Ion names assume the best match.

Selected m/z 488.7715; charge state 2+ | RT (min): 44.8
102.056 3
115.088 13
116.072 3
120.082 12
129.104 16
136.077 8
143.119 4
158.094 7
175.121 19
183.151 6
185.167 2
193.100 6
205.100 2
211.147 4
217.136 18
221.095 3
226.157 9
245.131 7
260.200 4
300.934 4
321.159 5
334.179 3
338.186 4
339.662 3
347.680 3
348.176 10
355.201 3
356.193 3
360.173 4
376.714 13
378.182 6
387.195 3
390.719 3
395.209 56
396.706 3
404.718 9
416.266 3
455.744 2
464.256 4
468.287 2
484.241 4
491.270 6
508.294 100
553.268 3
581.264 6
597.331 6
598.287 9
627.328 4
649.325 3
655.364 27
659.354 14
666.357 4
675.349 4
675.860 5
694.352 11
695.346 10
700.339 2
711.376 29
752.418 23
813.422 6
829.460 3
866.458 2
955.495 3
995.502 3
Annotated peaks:
| m/z | ion |
|---|---|
| 175.121 | y1 |
| 659.354 | y7 |
| 120.082 | imm(F) |
| 158.094 | y1-NH3 |
| 829.460 | y9 |
| 416.266 | y4 |
| 205.100 | b2 |
ID: FGIGADIAGR (probable, 90%)
Modifications: none
Elemental formula: C43H69N13O13
Calculated monoisotopic mass: 975.5138 Da
Precursor mass error: +15.0 ppm
Share of listed intensity explained: 10%
Neutral mass: 975.528 Da
Another precursor seems to contribute: LPKEENPFLGYR, charge 3, m/z 488.27; its peaks: b2 211.147, y2 338.186, y3 395.209, b4 468.287, y4 508.294, b5 597.331, y5 655.364, b6 711.376, y6 752.418, y7 866.458, b8 955.495, y8 995.502

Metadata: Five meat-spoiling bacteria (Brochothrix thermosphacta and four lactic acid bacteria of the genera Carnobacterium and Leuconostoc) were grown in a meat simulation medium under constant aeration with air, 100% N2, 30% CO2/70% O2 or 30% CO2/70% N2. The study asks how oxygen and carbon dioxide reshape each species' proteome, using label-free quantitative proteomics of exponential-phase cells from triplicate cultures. The sample: material: bacterial cells; medium: meat simulation medium; time: exponential growth phase. The proteins were cleaved with trypsin. The spectra come from Q Exactive HF-X, and fragmentation was by HCD.